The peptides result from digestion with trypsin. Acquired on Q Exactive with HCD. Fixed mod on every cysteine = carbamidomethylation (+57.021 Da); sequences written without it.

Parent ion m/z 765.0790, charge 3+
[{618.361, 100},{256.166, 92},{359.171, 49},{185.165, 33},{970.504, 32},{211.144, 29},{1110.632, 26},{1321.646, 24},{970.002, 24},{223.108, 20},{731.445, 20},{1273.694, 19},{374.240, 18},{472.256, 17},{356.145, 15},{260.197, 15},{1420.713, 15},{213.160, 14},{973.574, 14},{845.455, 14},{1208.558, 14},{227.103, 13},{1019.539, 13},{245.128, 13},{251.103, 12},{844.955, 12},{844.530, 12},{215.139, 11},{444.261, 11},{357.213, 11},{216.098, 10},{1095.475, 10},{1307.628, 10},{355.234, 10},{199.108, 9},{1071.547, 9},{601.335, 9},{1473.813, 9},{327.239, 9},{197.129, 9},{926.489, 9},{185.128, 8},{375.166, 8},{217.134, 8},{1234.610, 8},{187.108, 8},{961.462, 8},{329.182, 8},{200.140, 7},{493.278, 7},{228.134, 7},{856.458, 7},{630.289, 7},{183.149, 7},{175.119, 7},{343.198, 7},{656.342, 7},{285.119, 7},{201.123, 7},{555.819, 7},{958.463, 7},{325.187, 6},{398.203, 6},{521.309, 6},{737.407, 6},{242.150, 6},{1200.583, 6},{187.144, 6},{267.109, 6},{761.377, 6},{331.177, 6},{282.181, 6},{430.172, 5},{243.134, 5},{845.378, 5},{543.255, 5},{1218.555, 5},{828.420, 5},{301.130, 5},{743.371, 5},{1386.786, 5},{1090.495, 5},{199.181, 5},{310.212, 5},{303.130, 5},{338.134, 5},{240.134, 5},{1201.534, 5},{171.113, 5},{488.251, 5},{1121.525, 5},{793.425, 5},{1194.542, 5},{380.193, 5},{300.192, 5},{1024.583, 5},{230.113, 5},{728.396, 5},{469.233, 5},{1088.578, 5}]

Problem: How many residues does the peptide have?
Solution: 20 residues.

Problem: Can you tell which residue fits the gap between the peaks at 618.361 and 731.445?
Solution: Observed difference: 113.084. Matching residue: leucine or isoleucine (L/I). Residue mass: 113.084.

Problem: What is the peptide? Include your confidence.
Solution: AAIVSYSQSLYHELLPFNIK - 99%

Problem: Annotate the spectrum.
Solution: 256.166 is b3; 260.197 is y2; 282.181 is internal-IVS-H2O; 285.119 is internal-SQS-H2O; 300.192 is internal-IVS; 303.130 is internal-SQS; 327.239 is a4; 329.182 is internal-QSL; 338.134 is internal-SYS; 355.234 is b4; 357.213 is y3-NH3; 359.171 is internal-PFN; 374.240 is y3; 380.193 is internal-HEL; 430.172 is internal-YHE; 472.256 is internal-LPFN; 493.278 is internal-HELL; 521.309 is y4; 543.255 is internal-LYHE; 555.819 is y9^2; 601.335 is y5-NH3; 618.361 is y5; 731.445 is y6; 737.407 is y12^2; 844.530 is y7; 844.955 is y14^2; 845.455 is y14^2 M+1; 926.489 is y15^2; 970.002 is y16^2; 970.504 is y16^2 M+1; 973.574 is y8; 1019.539 is y17^2; 1110.632 is y9; 1273.694 is y10; 1386.786 is y11; 1473.813 is y12

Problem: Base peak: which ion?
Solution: The ion y5 accounts for m/z 618.361: the last 5 residues (PFNIK), charge 1+.

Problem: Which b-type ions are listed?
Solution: b3 and b4.